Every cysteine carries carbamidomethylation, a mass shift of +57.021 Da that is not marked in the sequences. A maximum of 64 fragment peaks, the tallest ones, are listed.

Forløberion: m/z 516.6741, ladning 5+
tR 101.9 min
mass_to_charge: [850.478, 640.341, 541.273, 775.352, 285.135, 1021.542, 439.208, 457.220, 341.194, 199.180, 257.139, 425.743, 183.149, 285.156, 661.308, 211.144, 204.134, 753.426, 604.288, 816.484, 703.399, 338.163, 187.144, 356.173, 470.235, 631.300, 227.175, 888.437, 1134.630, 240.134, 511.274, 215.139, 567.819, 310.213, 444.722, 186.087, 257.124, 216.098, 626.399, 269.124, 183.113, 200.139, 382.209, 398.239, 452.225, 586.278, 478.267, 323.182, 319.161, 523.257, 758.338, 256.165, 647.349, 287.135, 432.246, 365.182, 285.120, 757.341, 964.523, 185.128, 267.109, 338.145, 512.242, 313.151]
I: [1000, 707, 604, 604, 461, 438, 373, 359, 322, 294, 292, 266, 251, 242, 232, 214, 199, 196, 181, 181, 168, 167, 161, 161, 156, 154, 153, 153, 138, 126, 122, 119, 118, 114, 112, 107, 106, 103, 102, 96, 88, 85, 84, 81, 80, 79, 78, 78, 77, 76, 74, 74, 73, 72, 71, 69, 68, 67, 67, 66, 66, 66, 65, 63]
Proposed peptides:
1. HFATFGNLSTNAAILGNPLVAEHGK - 99%
Chemical formula: C116H179N33O34
Error: +1.9 ppm
Residues whose order the peaks leave open: H1-F2, S9-A12, A13-I14, G24-K25
Ions assigned: 204.13: y2; 341.19: y3; 470.24: y4; 541.27: y5; 640.34: y6; 753.43: y7; 850.48: y8; 425.74: y8²⁺; 964.52: y9; 1021.54: y10; 511.27: y10²⁺; 1134.63: y11; 567.82: y11²⁺; 285.14: b2; 356.17: b3; 457.22: b4; 604.29: b5; 661.31: b6; 775.35: b7; 888.44: b8; 444.72: b8²⁺; 631.30: b12²⁺; 323.18: y3-H2O; 452.23: y4-H2O; 523.26: y5-H2O; 338.16: b3-H2O; 439.21: b4-H2O; 586.28: b5-H2O; 757.34: b7-H2O; 257.14: a2; 183.15: int PL-CO; 185.13: int AI; 186.09: int NA; 199.18: int IL-CO; 211.14: int PL; 216.10: int TN; 227.18: int IL; 256.17: int AAI; 257.12: int NAA; 267.11: int EH; 269.12: int GNP; 285.16: int GNL; 287.14: int TNA; 310.21: int PLV; 338.15: int AEH; 382.21: int LGNP; 398.24: int ILGN; 647.35: int PLVAEH

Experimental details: The material is from Dicentrarchus labrax. The sample: material: liver; time: 85 days of feeding. Protein digestion was performed with trypsin. Acquisition was done on Q Exactive.